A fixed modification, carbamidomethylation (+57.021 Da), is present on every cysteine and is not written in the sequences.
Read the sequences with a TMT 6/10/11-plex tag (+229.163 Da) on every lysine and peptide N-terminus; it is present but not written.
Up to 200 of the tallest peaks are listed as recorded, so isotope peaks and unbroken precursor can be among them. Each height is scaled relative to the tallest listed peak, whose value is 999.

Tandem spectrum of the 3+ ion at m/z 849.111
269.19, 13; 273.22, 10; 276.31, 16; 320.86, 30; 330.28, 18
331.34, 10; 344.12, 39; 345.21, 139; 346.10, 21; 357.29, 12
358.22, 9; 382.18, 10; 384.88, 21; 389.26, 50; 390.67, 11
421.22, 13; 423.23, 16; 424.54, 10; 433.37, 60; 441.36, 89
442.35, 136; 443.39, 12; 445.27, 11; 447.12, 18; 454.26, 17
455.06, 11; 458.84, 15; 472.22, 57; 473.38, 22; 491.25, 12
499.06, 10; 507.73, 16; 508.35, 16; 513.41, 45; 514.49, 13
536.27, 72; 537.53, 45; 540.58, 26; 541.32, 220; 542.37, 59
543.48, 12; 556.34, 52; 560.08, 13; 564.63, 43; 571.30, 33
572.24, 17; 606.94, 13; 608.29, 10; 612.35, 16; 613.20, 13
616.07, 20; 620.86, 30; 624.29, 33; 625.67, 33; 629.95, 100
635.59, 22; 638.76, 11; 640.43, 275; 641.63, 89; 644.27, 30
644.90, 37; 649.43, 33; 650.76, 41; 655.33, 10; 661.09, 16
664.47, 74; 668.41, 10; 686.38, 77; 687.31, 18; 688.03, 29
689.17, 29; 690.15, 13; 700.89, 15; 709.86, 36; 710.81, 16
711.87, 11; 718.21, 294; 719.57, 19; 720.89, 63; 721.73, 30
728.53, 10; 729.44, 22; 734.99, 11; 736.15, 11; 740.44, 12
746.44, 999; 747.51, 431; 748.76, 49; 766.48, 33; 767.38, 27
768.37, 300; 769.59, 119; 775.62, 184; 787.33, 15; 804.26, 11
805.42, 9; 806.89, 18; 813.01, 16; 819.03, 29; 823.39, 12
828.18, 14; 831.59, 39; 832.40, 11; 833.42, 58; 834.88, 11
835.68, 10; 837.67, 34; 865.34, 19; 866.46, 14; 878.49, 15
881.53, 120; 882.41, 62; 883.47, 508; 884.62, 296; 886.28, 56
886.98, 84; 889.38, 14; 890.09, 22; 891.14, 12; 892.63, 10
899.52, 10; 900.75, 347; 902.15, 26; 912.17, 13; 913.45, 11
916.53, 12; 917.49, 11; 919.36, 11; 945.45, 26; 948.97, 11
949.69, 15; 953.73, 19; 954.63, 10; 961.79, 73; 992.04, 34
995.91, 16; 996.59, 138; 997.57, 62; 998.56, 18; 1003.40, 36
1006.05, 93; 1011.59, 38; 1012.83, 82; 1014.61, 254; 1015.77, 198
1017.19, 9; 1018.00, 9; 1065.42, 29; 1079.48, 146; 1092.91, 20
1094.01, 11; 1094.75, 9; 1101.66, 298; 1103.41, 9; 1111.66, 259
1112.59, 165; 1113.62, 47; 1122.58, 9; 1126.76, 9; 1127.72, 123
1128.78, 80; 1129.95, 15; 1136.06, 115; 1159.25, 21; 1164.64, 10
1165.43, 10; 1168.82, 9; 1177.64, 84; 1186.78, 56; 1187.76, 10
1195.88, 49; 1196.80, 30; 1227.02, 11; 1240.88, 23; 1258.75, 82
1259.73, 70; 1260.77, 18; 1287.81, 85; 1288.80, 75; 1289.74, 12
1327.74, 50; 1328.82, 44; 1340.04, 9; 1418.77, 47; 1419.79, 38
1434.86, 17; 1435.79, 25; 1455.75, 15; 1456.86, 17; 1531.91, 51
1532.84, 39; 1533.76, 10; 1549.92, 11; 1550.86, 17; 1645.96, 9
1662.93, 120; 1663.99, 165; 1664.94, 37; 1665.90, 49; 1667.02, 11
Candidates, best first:
- DPVVQIDDFCLMHPLFLTR - firm, 99%
Calculated monoisotopic mass: 2544.3072 Da; Bond coverage: 16 of 18; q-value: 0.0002; Source protein: Narbonolide/10-deoxymethynolide synthase PikA1 (PAPYR_8948, A0ABQ8U9J5); Residues: 14635-14653; Residues whose order the peaks leave open: P2-V3, T18-R19
Ion assignments: b(1) = 345.21, y(3) = 389.26, b(6)^2+ = 441.36, b(2) or y(7)^2+ = 442.35, a(3) = 513.41, y(4) = 536.27, b(3) = 541.32, b(3) iso1 = 542.37, b(9)-H2O^2+ = 620.86, b(9)^2+ = 629.95, b(4) = 640.43, b(4) iso1 = 641.63, y(5) = 649.43, y(11)^2+ = 718.21, y(6)-NH3 = 729.44, y(6) = 746.44, y(6) iso1 = 747.51, b(5) = 768.37, y(12)^2+ = 775.62, b(6) = 881.53, b(6) iso1 = 882.41, y(7) = 883.47, y(7) iso1 = 884.62, b(13)^2+ = 900.75, b(7) or y(8)-H2O = 996.59, y(8) = 1014.61, y(8) iso1 = 1015.77, b(16)^2+ = 1079.48, b(8) = 1111.66, b(8) iso1 = 1112.59, y(9) = 1127.72, y(9) iso1 = 1128.78, b(17)^2+ = 1136.06, b(9) = 1258.75, b(9) iso1 = 1259.73, y(10) = 1287.81, y(10) iso1 = 1288.80, b(10) = 1418.77, b(10) iso1 = 1419.79, b(12) = 1662.93

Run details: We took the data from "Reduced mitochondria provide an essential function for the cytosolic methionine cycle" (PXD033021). The material is from Paratrimastix pyriformis. Conditions of this sample: material: cells; tmt channels: differential centrifugation subcellular fractions (LOPIT). Protein cleavage by trypsin. How were the spectra acquired? On Orbitrap Fusion, using CID. Low-resolution MS/MS; allow 0.5 m/z on fragment masses.